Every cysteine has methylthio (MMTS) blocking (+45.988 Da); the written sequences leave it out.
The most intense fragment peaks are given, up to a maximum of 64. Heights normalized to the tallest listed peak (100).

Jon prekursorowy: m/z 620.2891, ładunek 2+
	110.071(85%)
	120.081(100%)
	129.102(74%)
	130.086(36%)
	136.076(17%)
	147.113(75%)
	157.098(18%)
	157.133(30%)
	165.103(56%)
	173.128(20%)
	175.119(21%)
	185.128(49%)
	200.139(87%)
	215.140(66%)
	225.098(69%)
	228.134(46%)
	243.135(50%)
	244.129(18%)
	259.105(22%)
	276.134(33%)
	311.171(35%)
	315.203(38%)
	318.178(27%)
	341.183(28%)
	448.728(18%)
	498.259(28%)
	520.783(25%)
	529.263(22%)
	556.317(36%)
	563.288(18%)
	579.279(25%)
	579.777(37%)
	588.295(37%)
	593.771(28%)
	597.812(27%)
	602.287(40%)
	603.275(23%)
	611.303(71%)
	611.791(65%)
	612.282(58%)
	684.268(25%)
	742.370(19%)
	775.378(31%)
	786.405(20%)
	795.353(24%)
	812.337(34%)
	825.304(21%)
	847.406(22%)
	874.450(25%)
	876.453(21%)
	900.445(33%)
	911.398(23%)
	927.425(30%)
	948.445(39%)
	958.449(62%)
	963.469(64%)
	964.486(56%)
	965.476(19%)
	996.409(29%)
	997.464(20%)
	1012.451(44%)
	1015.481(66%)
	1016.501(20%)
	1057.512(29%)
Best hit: NLTVQQDM[+15.9949]M[+15.9949]K - 0.99
Mods: oxidation on M8 and oxidation on M9
Chemical formula: C49H86N14O19S2
Protein: Hydroxyacylglutathione hydrolase, mitochondrial (Hagh, O35952)
Protein positions: 42-51
Species: Rattus norvegicus
Measured neutral mass: 1238.564 Da
Residues the ladder does not order: N1-L2, Q6-M9
Interpreted peaks: y1-H2O (129.10) | y1-NH3 (130.09) | y1 (147.11) | a2 (200.14) | b2 (228.13) | b3-H2O (311.17) | b5 (556.32) | p-CH4SO^2+ (588.30) | y5 (684.27) | y6 (812.34) | y7 (911.40) | y8-CH4SO (948.45) | y8 (1012.45)

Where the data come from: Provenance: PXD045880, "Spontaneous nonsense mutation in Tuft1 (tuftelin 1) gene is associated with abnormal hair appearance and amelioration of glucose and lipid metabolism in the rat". Source organism: Rattus norvegicus. Experimental condition: strain: BXH6 recombinant inbred; material: liver; genotype: Tuft1 nonsense mutant. Protein cleavage by trypsin. Acquired on Orbitrap Exploris 480 with HCD.